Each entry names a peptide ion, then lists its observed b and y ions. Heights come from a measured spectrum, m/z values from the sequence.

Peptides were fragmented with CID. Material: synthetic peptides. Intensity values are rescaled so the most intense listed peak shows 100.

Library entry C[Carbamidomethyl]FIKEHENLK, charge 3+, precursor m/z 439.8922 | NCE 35
147.11 : 7 = y1
252.14 : 1 = y4++
260.20 : 3 = y2
275.15 : 1 = b4++
308.11 : 18 = b2
320.67 : 16 = y5++
339.67 : 4 = b5++
374.24 : 9 = y3
385.20 : 9 = y6++
408.20 : 17 = b6++
421.19 : 14 = b3
449.24 : 17 = y7++
472.72 : 6 = b7++
503.28 : 22 = y4
505.79 : 100 = y8++
529.74 : 17 = b8++
549.29 : 3 = b4
579.32 : 42 = y9++
586.28 : 45 = b9++
640.34 : 9 = y5
678.33 : 6 = b5
769.38 : 11 = y6
815.39 : 1 = b6
897.48 : 1 = y7
944.43 : 1 = b7

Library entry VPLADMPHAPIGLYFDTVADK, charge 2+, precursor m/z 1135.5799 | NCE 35
333.18 : 2 = y3
381.25 : 1 = b4
432.25 : 2 = y4
496.28 : 7 = b5
515.26 : 1 = b10++
533.29 : 12 = y5
564.78 : 1 = y10++
571.80 : 1 = b11++
600.32 : 1 = b12++
627.32 : 9 = b6
648.32 : 5 = y6
656.86 : 1 = b13++
669.85 : 1 = y12++
705.37 : 1 = y13++
724.37 : 2 = b7
795.39 : 7 = y7
811.92 : 1 = b15++
861.43 : 14 = b8
932.47 : 55 = b9
958.45 : 11 = y8
969.50 : 2 = b18++
1029.52 : 2 = b10
1071.54 : 6 = y9
1128.56 : 3 = y10
1142.60 : 5 = b11
1199.62 : 2 = b12
1241.64 : 2 = y11
1312.71 : 12 = b13
1338.69 : 100 = y12
1409.73 : 25 = y13
1475.77 : 9 = b14
1546.79 : 9 = y14
1622.84 : 5 = b15
1643.84 : 56 = y15
1737.87 : 14 = b16
1774.88 : 10 = y16
1838.91 : 2 = b17
1889.91 : 3 = y17
1937.98 : 6 = b18
1960.95 : 2 = y18

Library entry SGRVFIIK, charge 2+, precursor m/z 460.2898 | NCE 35
145.06 : 1 = b2
147.11 : 16 = y1
260.20 : 15 = y2
274.15 : 1 = b5++
301.16 : 2 = b3
330.70 : 3 = b6++
373.28 : 15 = y3
387.24 : 1 = b7++
388.26 : 1 = y6++
400.23 : 1 = b4
416.77 : 1 = y7++
520.35 : 2 = y4
547.30 : 9 = b5
619.42 : 3 = y5
660.38 : 79 = b6
773.47 : 100 = b7
775.52 : 4 = y6

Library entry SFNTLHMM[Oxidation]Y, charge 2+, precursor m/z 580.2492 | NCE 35
182.08 : 33 = y1
235.11 : 27 = b2
299.11 : 3 = y4++
329.12 : 14 = y2
349.15 : 7 = b3
406.18 : 2 = y6++
416.19 : 7 = b7++
450.20 : 18 = b4
460.16 : 20 = y3
463.20 : 12 = y7++
489.71 : 100 = b8++
563.28 : 48 = b5
597.22 : 37 = y4
700.34 : 20 = b6
710.30 : 24 = y5
811.35 : 32 = y6
831.38 : 12 = b7
925.39 : 86 = y7
978.42 : 50 = b8

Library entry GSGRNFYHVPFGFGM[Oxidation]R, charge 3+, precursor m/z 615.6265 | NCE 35
175.12 : 1 = y1
202.08 : 1 = b3
263.63 : 1 = y4++
292.14 : 1 = y5++
310.15 : 1 = b6++
322.15 : 1 = y2
358.18 : 1 = b4
365.67 : 1 = y6++
379.18 : 1 = y3
414.20 : 32 = y7++
460.21 : 39 = b8++
463.73 : 4 = y8++
472.23 : 1 = b5
509.75 : 100 = b9++
526.24 : 2 = y4
532.26 : 2 = y9++
558.27 : 7 = b10++
583.27 : 9 = y5
619.29 : 1 = b6
631.81 : 2 = b11++
660.32 : 1 = b12++
687.33 : 1 = y11++
730.33 : 4 = y6
733.85 : 1 = b13++
744.35 : 1 = y12++
762.36 : 1 = b14++
782.36 : 3 = b7
822.40 : 1 = y13++
827.39 : 92 = y7
835.88 : 1 = b15++
850.91 : 1 = y14++
894.43 : 1 = y15++
919.42 : 5 = b8
926.46 : 4 = y8
1018.49 : 14 = b9
1063.51 : 1 = y9
1115.54 : 1 = b10
1319.63 : 1 = b12

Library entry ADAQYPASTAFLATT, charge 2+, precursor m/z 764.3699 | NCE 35
221.11 : 1 = y2
258.11 : 1 = b3
292.15 : 2 = y3
386.17 : 5 = b4
405.23 : 2 = y4
549.23 : 61 = b5
552.30 : 4 = y5
623.34 : 3 = y6
646.28 : 2 = b6
717.32 : 5 = b7
724.39 : 6 = y7
804.35 : 6 = b8
811.42 : 4 = y8
882.46 : 2 = y9
905.40 : 5 = b9
976.44 : 7 = b10
979.51 : 100 = y10
1123.51 : 6 = b11
1142.57 : 9 = y11
1236.59 : 10 = b12
1270.63 : 1 = y12
1307.63 : 17 = b13
1408.67 : 1 = b14

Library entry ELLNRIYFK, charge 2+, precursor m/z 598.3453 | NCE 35
243.13 : 11 = b2
294.18 : 25 = y2
356.22 : 7 = b3
370.23 : 4 = b6++
420.74 : 11 = y6++
451.76 : 14 = b7++
457.24 : 15 = y3
470.26 : 25 = b4
477.28 : 29 = y7++
525.29 : 20 = b8++
533.82 : 49 = y8++
570.33 : 100 = y4
626.36 : 20 = b5
726.43 : 11 = y5
739.45 : 18 = b6
840.47 : 17 = y6
902.51 : 44 = b7
953.56 : 25 = y7
1049.58 : 45 = b8
1066.64 : 14 = y8

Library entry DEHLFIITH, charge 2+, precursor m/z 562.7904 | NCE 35
242.15 : 1 = y4++
245.08 : 1 = b2
248.11 : 1 = b4++
257.12 : 16 = y2
370.21 : 14 = y3
372.23 : 1 = y6++
378.19 : 1 = b6++
382.14 : 33 = b3
440.76 : 100 = y7++
483.29 : 16 = y4
485.26 : 1 = b8++
495.22 : 31 = b4
505.28 : 30 = y8++
630.36 : 59 = y5
642.29 : 18 = b5
743.45 : 38 = y6
755.37 : 23 = b6
868.46 : 21 = b7
880.50 : 6 = y7
969.50 : 18 = b8

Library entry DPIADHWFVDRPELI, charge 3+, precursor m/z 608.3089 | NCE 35
213.09 : 2 = b2
245.19 : 2 = y2
314.19 : 1 = y5++
325.15 : 1 = b6++
326.17 : 6 = b3
371.71 : 1 = y6++
374.23 : 1 = y3
397.21 : 3 = b4
418.19 : 2 = b7++
421.24 : 2 = y7++
471.28 : 4 = y4
491.72 : 6 = b8++
494.78 : 3 = y8++
512.24 : 1 = b5
541.26 : 12 = b9++
587.82 : 3 = y9++
627.38 : 3 = y5
649.29 : 3 = b6
656.35 : 2 = y10++
676.82 : 11 = b11++
713.86 : 14 = y11++
725.35 : 1 = b12++
742.41 : 14 = y6
749.38 : 44 = y12++
789.87 : 24 = b13++
805.92 : 31 = y13++
835.37 : 2 = b7
841.48 : 11 = y7
846.41 : 100 = b14++
854.45 : 1 = y14++
982.44 : 4 = b8
988.55 : 4 = y8
1081.51 : 1 = b9
1174.63 : 1 = y9
1196.54 : 1 = b10
1352.64 : 1 = b11

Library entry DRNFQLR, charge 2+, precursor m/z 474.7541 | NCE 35
175.12 : 5 = y1
267.13 : 1 = b4++
272.14 : 2 = b2
282.17 : 1 = y4++
288.20 : 3 = y2
331.16 : 1 = b5++
339.19 : 1 = y5++
386.18 : 1 = b3
387.70 : 1 = b6++
416.26 : 3 = y3
417.24 : 100 = y6++
533.25 : 1 = b4
563.33 : 3 = y4
661.31 : 5 = b5
677.37 : 7 = y5
774.39 : 7 = b6
833.47 : 1 = y6

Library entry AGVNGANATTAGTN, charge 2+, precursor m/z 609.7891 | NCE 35
228.13 : 9 = b3
234.11 : 10 = y2
291.13 : 38 = y3
342.18 : 14 = b4
362.17 : 33 = y4
399.20 : 8 = b5
463.21 : 76 = y5
470.24 : 33 = b6
564.26 : 100 = y6
584.28 : 53 = b7
635.30 : 46 = y7
655.32 : 63 = b8
749.34 : 58 = y8
756.36 : 48 = b9
820.38 : 9 = y9
857.41 : 48 = b10
877.40 : 26 = y10
928.45 : 87 = b11
985.47 : 16 = b12
991.44 : 21 = y11
1086.52 : 86 = b13

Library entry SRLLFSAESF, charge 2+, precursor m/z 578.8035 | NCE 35
166.09 : 10 = y1
244.14 : 4 = b2
253.12 : 57 = y2
309.19 : 1 = b5++
357.22 : 5 = b3
382.16 : 15 = y3
388.23 : 1 = b7++
452.75 : 20 = b8++
453.20 : 20 = y4
470.31 : 39 = b4
496.26 : 68 = b9++
535.29 : 1 = y9++
540.23 : 44 = y5
617.38 : 62 = b5
687.30 : 31 = y6
704.41 : 22 = b6
775.45 : 36 = b7
800.38 : 4 = y7
904.49 : 100 = b8
913.47 : 5 = y8
991.52 : 46 = b9

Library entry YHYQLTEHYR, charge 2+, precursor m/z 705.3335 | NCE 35
301.13 : 68 = b2
338.18 : 7 = y2
353.17 : 1 = y5++
353.17 : 1 = b5++
409.71 : 1 = y6++
464.19 : 34 = b3
468.22 : 2 = b7++
475.24 : 33 = y3
536.75 : 1 = b8++
555.27 : 8 = y8++
592.25 : 19 = b4
604.28 : 14 = y4
618.28 : 3 = b9++
623.80 : 42 = y9++
806.38 : 5 = b6
818.42 : 27 = y6
935.43 : 8 = b7
946.47 : 44 = y7
1072.48 : 6 = b8
1109.54 : 100 = y8
1235.55 : 5 = b9

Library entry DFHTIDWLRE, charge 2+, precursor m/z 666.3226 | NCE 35
263.10 : 1 = b2
304.16 : 6 = y2
365.16 : 2 = b6++
400.16 : 19 = b3
417.25 : 7 = y3
458.20 : 1 = b7++
501.21 : 16 = b4
535.27 : 100 = y8++
592.80 : 45 = b9++
603.32 : 50 = y4
608.81 : 42 = y9++
614.29 : 17 = b5
718.35 : 45 = y5
729.32 : 26 = b6
831.44 : 41 = y6
915.40 : 6 = b7
932.48 : 75 = y7
1028.48 : 6 = b8
1069.54 : 6 = y8
1184.58 : 1 = b9
1216.61 : 1 = y9